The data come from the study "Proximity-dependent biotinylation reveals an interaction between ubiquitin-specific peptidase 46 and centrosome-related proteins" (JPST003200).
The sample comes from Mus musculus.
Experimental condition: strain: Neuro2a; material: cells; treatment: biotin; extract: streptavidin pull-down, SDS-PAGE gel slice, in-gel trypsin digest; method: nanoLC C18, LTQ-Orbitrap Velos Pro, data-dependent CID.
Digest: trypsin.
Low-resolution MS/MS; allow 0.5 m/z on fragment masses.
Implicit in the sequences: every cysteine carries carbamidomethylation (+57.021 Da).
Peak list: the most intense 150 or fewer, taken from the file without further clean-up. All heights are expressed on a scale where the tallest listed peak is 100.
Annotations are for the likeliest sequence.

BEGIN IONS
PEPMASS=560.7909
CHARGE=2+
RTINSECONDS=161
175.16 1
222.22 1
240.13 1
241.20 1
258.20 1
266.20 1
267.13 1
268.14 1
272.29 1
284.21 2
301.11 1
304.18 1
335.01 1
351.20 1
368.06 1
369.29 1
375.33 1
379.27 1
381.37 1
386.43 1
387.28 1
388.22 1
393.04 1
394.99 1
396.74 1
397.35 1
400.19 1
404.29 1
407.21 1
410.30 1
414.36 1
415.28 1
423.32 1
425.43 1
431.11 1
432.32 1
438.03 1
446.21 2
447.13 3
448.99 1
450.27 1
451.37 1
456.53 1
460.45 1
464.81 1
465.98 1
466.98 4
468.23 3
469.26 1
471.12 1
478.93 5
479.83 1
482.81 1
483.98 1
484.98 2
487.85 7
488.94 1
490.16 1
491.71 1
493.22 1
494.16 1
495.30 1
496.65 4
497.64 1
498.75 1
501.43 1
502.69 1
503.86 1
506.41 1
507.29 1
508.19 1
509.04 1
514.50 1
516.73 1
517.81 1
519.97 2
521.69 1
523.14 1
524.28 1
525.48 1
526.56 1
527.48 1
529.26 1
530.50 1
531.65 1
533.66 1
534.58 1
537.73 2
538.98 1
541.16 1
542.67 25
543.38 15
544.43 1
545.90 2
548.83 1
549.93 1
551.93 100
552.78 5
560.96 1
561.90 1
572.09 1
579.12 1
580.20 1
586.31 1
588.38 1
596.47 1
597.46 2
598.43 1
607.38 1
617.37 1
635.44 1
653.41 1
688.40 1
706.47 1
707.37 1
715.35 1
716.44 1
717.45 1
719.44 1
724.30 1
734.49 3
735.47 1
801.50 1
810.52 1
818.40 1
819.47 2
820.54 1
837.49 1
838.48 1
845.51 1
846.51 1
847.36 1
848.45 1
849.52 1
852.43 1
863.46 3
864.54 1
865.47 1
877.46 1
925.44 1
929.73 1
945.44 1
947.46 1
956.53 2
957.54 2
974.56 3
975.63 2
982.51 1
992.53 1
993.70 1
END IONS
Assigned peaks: 468.23 is y(4) | 469.26 is y(4) iso1 | 551.93 is precursor-18^2 | 734.49 is y(6) | 735.47 is y(6) iso1 | 863.46 is y(7) | 864.54 is y(7) iso1 | 956.53 is b(8)-18
Top candidate: EKEHEALHK (99%)
Elemental formula: C48H77N15O16
Intensity explained: 41%
Measured neutral mass: 1119.567 Da
Residues whose order the peaks leave open: E1-K2, H4-E5, A6-K9